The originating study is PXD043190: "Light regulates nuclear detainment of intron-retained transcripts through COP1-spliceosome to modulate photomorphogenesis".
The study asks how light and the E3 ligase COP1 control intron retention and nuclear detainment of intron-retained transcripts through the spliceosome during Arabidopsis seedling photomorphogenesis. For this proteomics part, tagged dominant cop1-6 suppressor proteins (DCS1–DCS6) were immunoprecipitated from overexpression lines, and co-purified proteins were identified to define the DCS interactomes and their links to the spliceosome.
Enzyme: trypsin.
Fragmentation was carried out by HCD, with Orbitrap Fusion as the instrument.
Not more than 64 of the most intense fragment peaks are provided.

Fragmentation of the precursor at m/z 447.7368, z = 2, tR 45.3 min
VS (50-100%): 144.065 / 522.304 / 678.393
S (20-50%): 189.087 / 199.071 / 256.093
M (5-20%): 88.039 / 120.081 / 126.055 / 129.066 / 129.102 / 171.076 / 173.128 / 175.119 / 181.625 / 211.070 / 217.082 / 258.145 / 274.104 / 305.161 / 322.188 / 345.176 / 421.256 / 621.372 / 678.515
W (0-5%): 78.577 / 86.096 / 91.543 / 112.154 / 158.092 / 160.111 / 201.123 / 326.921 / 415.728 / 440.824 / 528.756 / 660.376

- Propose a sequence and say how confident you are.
    DTGVTVFR 99%

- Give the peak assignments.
  m/z 175.119: y_1
m/z 322.188: y_2
m/z 421.256: y_3
m/z 522.304: y_4
m/z 621.372: y_5
m/z 678.393: y_6
m/z 217.082: b_2
m/z 274.104: b_3
m/z 158.092: y_1-NH3
m/z 305.161: y_2-NH3
m/z 199.071: b_2-H2O
m/z 256.093: b_3-H2O
m/z 88.039: a_1
m/z 189.087: a_2
m/z 173.128: internal-VT-CO
m/z 201.123: internal-VT
m/z 258.145: internal-TGV
m/z 120.081: imm(F)

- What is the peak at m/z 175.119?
  m/z 175.119 is y_1: the last residue (R), charge 1+.

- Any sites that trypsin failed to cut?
  There are none.

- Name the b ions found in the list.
  b2 and b3.

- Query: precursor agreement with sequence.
  From the calculated m/z, 447.7376, an error of -1.8 ppm follows.